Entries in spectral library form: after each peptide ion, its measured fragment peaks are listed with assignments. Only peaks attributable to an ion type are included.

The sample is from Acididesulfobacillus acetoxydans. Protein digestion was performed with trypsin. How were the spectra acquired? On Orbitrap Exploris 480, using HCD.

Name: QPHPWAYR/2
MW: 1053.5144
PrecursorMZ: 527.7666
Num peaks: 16
110.0718 49 Imm-H
136.0770 16 Imm-Y
158.0937 10 y_1-17
159.0934 5 Imm-W
175.1201 29 y_1
208.1096 35 b_2-18
345.1720 6 b_3-18
346.1542 22 b_3-17
346.6820 15 y_5(2+)
409.2213 10 y_3
518.7608 49 p-18(2+)
519.2560 59 p-17(2+)
595.3029 15 y_4
675.3278 6 y_5-17
692.3563 100 y_5
829.4169 47 y_6
Posterior probability: 0.99

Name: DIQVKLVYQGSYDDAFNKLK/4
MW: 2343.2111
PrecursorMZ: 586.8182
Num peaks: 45
101.0719 4 Imm-Q
120.0815 4 Imm-F
129.1030 7 y_1-18
130.0870 3 y_1-17
136.0764 63 Imm-Y
147.1132 10 y_1
185.1659 94 int LV-28
186.0895 2 int QG
213.1610 37 int LV
235.1463 4 int VY-28
243.1469 2 int NK
260.1986 7 y_2
263.1425 3 int VY
264.1367 3 int YQ-28
292.1309 32 int YQ
360.7254 2 y_6(2+)
376.2238 3 int LVY
388.2950 4 y_3
418.2408 3 y_7(2+)
436.1862 4 int YQGS
475.7555 3 y_8(2+)
502.3401 9 y_4
516.9186 7 y_13(3+)
557.2861 6 y_9(2+)
600.8042 4 y_10(2+)
620.3092 3 y_11-18(2+)
629.3124 52 y_11(2+)
630.3279 2 y_16(3+)
649.4064 13 y_5
684.3350 19 y_12-18(2+)
684.8290 46 y_12-17(2+)
693.3406 27 y_12(2+)
720.4414 13 y_6
765.8713 3 y_13-18(2+)
766.3646 7 y_13-17(2+)
774.8748 100 y_13(2+)
824.4075 14 y_14(2+)
835.4717 17 y_7
950.5011 17 y_8
1113.5594 16 y_9
1200.6016 8 y_10
1239.6095 5 y_11-18
1257.6173 60 y_11
1368.6434 4 y_12-17
1385.6719 2 y_12
Posterior probability: 0.90